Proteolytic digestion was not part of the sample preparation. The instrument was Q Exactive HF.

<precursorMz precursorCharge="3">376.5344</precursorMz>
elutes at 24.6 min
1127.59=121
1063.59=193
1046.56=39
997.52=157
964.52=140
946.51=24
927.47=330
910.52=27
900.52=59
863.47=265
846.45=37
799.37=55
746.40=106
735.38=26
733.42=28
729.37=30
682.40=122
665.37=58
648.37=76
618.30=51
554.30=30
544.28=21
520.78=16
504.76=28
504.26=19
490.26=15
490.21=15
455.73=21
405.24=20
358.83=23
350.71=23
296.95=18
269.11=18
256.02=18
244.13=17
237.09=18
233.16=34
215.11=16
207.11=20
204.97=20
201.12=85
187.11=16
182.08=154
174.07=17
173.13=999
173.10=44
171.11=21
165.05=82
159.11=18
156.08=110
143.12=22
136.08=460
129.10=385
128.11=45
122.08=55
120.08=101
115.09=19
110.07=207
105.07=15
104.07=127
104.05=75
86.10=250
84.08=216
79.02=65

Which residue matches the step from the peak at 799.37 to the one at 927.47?
A gap of 128.10 fits lysine (K), residue mass 128.09.

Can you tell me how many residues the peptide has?
Length: 9 residues.

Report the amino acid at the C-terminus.
The residue is tyrosine (Y).

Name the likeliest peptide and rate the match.
SIKDRM(ox)AKY
Assignment confidence: near certain

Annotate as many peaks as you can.
imm K-NH3 84.08, imm L/I 86.10, imm M 104.05, imm Y 136.08, a2 173.13, y1 182.08, b2 201.12, internal-KD 244.13, y7-NH3(2+) 455.73, internal-DRM(ox)A 490.21, y8(2+) 520.78, b6-H2O 729.37, y6-CH4SO 735.38, y6 799.37, y7-CH4SO 863.47, y7 927.47, b8 946.51, precursor 1127.59

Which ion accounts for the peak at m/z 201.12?
m/z 201.12 is identified as b2, representing the first 2 residues (SI), charge 1+.

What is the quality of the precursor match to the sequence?
The mass error is +0.8 ppm, as the calculated m/z is 376.5341.